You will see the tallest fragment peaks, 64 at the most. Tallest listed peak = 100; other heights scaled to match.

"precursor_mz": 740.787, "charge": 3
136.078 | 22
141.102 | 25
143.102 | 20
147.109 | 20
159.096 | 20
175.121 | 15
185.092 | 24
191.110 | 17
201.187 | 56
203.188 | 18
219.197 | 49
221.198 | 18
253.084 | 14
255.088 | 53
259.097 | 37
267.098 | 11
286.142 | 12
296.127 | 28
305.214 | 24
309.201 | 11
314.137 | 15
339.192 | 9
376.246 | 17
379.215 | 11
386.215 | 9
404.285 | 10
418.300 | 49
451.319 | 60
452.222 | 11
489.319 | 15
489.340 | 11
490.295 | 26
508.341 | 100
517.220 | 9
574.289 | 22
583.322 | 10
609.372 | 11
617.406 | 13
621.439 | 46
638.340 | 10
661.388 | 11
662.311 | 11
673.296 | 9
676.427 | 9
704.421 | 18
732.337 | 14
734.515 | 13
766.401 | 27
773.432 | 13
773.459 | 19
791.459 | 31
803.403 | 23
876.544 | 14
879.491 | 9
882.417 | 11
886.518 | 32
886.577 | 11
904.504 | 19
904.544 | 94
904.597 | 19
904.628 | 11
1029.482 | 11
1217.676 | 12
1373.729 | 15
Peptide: [iTRAQ8plex]-LAQSSLPSEVGLIIGK[iTRAQ8plex] (confidence 99%)
Elemental formula: C86[13C]14H174N24[15N]2O29
Share of listed intensity explained: 43%
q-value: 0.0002
Neutral mass: 2219.339 Da
Residues the ladder does not order: P7-E9, G11-L12
Ions assigned: 286.14 (int(EVG)), 296.13 (int(PSE-H2O)), 305.21 (tag ion), 314.14 (int(PSE)), 418.30 (b1+), 451.32 (y1+), 489.34 (b2+), 508.34 (y2+), 617.41 (b3+), 621.44 (y3+), 704.42 (b4+), 734.52 (y4+), 773.46 (b5-H2O+), 791.46 (b5+), 876.54 (a6+), 886.52 (b6-H2O+), 904.54 (b6+), 904.63 (y6+), 1217.68 (b9+)

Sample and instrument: Sample: Arachis hypogaea. Sample details: run type: fraction series; material: shell; extract: high-pH reversed-phase peptide fraction; itraq channels: mixed treatment conditions. The proteins were cleaved with trypsin. Analysis was carried out on TripleTOF 5600.